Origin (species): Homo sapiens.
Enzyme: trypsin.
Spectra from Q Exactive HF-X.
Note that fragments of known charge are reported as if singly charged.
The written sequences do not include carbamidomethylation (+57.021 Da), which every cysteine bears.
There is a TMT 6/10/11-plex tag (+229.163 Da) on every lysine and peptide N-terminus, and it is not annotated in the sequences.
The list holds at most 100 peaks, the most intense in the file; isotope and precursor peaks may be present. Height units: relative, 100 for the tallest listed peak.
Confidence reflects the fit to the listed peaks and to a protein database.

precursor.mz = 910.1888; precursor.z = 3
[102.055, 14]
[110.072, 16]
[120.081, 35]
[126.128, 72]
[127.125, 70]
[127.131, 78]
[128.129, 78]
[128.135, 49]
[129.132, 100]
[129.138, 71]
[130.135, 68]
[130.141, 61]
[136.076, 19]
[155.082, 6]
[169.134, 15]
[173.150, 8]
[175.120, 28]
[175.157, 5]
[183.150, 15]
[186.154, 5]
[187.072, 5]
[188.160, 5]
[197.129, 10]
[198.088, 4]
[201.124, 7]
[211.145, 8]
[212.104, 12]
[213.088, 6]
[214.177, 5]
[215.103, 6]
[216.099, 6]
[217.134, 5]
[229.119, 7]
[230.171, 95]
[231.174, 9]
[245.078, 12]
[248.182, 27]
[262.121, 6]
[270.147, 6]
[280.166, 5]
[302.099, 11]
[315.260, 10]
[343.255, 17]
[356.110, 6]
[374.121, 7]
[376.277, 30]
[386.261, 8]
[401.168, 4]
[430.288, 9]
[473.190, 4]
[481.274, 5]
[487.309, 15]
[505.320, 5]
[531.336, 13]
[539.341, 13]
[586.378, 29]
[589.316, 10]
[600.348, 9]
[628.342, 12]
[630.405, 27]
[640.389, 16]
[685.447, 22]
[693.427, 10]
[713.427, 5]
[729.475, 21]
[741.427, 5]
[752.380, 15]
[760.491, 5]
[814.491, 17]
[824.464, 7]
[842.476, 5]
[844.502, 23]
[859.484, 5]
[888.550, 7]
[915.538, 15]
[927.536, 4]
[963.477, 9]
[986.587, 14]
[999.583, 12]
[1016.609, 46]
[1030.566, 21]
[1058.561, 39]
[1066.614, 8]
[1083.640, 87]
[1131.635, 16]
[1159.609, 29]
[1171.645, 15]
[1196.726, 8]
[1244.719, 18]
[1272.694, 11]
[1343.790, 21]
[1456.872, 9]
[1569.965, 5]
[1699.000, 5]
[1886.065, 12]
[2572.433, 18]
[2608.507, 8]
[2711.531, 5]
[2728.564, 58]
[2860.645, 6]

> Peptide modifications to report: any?
No, nothing to report.

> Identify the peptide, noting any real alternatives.
  LSTVVDADEIIVLDQGKVAER (0.99)

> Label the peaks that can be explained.
102.055	imm E
126.128	tag reporter
127.125	tag reporter
127.131	tag reporter
128.129	tag reporter
128.135	tag reporter
129.132	tag reporter
129.138	tag reporter
130.135	tag reporter
130.141	tag reporter
175.120	y1
230.171	intact tag
231.174	intact tag 13C
302.099	DAD internal
315.260	a1
343.255	b1
401.168	VDAD internal
430.288	b2
531.336	b3
630.405	b4
729.475	b5
844.502	b6
888.550	y6
915.538	b7
999.583	y7-NH3
1016.609	y7
1030.566	b8
1131.635	y8
1159.609	b9
1244.719	y9
1272.694	b10
1343.790	y10
1456.872	y11
1569.965	y12
1699.000	y13
2728.564	precursor